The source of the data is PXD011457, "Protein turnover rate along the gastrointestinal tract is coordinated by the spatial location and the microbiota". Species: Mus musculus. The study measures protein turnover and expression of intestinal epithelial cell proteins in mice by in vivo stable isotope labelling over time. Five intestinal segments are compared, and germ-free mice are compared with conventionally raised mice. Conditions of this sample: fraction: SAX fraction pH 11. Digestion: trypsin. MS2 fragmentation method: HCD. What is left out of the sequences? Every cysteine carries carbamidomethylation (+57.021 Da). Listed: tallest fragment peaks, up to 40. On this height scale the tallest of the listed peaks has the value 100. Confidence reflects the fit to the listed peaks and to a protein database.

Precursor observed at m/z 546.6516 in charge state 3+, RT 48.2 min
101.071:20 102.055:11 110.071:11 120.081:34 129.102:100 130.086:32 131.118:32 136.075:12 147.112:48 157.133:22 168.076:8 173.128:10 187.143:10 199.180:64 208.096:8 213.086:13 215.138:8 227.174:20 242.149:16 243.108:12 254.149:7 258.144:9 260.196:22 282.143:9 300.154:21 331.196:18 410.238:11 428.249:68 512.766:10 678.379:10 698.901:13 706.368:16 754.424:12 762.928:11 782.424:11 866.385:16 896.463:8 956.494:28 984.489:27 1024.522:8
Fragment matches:
ion	m/z
y1	147.112
y2	260.196
y3++	187.143
y12++	698.901
y13++	762.928
b2	242.149
b7	782.424
y1-H2O	129.102
y1-NH3	130.086
y13-NH3++	754.424
immonium Q	101.071
Best match: LQNQRAALNQQILK
Chance of being right: 0.90
Not ruled out: none in contention
Modifications: none
Theoretical neutral mass: 1636.9373 Da
Error: -2.6 ppm
Explained intensity: 36%
Cleavages seen: 6 of 13
From protein: Rhophilin-2 (Rhpn2, Q8BWR8)
Measured neutral mass: 1636.933 Da
Residues the ladder does not order: N3-A7, L8-Q11